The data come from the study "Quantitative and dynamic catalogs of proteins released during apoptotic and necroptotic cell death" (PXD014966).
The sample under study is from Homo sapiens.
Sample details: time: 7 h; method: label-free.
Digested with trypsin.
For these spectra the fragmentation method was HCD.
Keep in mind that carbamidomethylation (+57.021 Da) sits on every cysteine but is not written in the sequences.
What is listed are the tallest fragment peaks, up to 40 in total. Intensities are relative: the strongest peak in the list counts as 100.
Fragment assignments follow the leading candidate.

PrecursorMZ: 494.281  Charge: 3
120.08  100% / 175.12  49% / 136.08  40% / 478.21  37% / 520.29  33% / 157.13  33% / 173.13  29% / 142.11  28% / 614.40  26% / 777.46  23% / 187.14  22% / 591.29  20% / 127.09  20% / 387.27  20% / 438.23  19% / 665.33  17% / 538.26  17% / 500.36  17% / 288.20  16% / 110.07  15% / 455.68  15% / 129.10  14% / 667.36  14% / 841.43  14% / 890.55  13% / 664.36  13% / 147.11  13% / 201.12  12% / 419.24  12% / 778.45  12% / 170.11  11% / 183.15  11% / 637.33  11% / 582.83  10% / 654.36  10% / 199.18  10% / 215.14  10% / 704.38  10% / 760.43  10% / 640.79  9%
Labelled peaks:
  110.07 imm. H
  136.08 imm. Y
  175.12 y1
  288.20 y2
  387.27 y3
  478.21 b4
  500.36 y4
  591.29 b5
  614.40 y5
  704.38 b6
  760.43 y6-NH3
  777.46 y6
  890.55 y7
Putative IDs:
1) PNEHILYNLVLR	99%
Chemical formula: C68H109N19O18
Calculated mass: 1479.8198 Da
Matched intensity: 36%
Protein match: FHF complex subunit HOOK interacting protein 2A (FHIP2A, Q5W0V3)
Protein positions: 482-493
Organism: Homo sapiens
Order not fixed by the main ion series: P1-H4